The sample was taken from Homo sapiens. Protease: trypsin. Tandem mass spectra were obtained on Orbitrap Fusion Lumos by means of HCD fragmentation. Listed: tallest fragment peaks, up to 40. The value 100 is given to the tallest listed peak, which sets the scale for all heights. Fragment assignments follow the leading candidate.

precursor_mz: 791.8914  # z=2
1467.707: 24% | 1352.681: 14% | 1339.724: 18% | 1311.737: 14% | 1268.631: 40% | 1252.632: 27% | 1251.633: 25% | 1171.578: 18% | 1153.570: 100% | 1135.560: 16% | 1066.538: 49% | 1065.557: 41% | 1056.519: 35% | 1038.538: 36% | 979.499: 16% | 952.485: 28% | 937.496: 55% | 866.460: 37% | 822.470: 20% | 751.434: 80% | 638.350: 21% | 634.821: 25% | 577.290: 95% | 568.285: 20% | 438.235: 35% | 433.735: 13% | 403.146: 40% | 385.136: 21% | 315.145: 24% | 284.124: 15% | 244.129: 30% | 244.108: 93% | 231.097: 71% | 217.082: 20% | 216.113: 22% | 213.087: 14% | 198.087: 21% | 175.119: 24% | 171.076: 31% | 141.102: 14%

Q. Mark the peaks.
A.
mz,ion
213.087,y2-H2O
216.113,a2
217.082,int. TD
231.097,y2
244.108,b2
244.129,int. DK
315.145,b3
403.146,int. N(deam)ATD
438.235,int. PPDK
577.290,y11-H2O^2
634.821,y12^2
638.350,int. PPDKSI
952.485,b9
1056.519,y10-H2O
1065.557,b10
1153.570,y11-H2O
1171.578,y11
1251.633,b12
1252.632,b12 isotope
1268.631,y12
1352.681,b13
1467.707,b14

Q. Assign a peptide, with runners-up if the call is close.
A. GWAPPDKSIIN(deam)ATDP (prob. 90%)

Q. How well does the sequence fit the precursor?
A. The theoretical m/z is 791.8910, which gives an error of +0.5 ppm.